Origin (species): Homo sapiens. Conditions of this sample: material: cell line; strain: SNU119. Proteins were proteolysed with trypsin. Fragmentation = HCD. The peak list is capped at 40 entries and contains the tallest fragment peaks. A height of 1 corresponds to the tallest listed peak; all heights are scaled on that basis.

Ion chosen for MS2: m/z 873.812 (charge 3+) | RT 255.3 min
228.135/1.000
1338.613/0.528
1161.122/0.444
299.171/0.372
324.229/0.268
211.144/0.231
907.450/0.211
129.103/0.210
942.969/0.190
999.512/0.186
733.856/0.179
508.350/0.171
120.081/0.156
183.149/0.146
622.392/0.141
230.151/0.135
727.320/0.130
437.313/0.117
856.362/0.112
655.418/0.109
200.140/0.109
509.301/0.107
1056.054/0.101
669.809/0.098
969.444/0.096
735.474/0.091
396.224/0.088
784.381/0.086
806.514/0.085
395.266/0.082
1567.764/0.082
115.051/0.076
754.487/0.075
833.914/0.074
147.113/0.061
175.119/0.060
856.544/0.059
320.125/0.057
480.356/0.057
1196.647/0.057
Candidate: [+43.0058]-ALAPLLLAFVTKPNSALESC[+57.0215]SFAR
Confidence in the match: 90%
PTMs: carbamylation on the N-terminus and carbamidomethylation on C20; Share of listed intensity explained: 91%; From protein: Ran GTPase-activating protein 1 (RANGAP1, P46060); Species: Homo sapiens; Residues the ladder does not order: P13-A16, S19-A23
Fragment matches: b1 at 115.051; imm. F at 120.081; y1 at 175.119; internal PL-CO at 183.149; a2 at 200.140; internal PL at 211.144; b2 at 228.135; internal TK at 230.151; b3 at 299.171; internal PLL at 324.229; internal LAPL at 395.266; b4 at 396.224; internal PLLL at 437.313; internal PLLLA at 508.350; b6 at 622.392; internal PLLLAF at 655.418; y12^2+ at 669.809; y6 at 727.320; y13^2+ at 733.856; b7 at 735.474; y14^2+ at 784.381; b8 at 806.514; y15^2+ at 833.914; y7 at 856.362; y16^2+ at 907.450; y17^2+ at 942.969; y8 at 969.444; y18^2+ at 999.512; y19^2+ at 1056.054; y21^2+ at 1161.122; y22^2+ at 1196.647; y12 at 1338.613; y14 at 1567.764